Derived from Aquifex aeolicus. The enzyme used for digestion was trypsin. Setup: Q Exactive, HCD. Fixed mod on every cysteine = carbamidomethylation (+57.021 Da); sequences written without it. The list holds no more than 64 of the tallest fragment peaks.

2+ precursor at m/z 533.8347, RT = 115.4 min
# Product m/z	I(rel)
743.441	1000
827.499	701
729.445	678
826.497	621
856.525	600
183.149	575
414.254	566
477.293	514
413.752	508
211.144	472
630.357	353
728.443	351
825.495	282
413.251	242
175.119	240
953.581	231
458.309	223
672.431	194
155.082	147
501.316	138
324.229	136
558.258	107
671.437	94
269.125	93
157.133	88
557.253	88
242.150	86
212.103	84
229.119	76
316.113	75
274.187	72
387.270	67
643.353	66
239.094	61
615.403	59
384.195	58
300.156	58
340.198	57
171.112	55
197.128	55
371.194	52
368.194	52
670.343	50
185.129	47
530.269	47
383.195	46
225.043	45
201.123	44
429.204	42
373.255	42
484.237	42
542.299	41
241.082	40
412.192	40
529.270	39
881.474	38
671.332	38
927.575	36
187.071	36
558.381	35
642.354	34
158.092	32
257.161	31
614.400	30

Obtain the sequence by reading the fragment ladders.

Precursor record: m/z 533.8347 | charge 2+ | neutral mass 1065.655 Da.

Start at 19.018 (water plus a proton) and follow the y series from the C-terminus:
y1 175.119: +156.101 = R
y2 274.187: +99.068 = V
y3 373.255: +99.068 = V
y4 501.316: +128.061 = Q
y5 630.357: +129.041 = E
y6 743.441: +113.084 = L/I
y7 856.525: +113.084 = L/I
y8 953.581: +97.056 = P
MH+ minus the last y ion: 113.08 = L/I

b ladder, starting at 1.007 for a proton, read from the N-terminus:
b2 211.144: +210.137 = a gap that may be L/I + P (this step gives no order)
b3 324.229: +113.085 = L/I

The matched sequence, LPILEQVVR, has a theoretical mass of 1065.655 Da. Telling L from I takes more than these masses.

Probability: 0.99
Peak assignments:
158.09 y1-NH3
175.12 y1
183.15 a2
211.14 b2
257.16 y2-NH3
274.19 y2
324.23 b3
371.19 int(LEQ)
373.26 y3
477.29 y8++
501.32 y4
630.36 y5
743.44 y6
856.53 y7
953.58 y8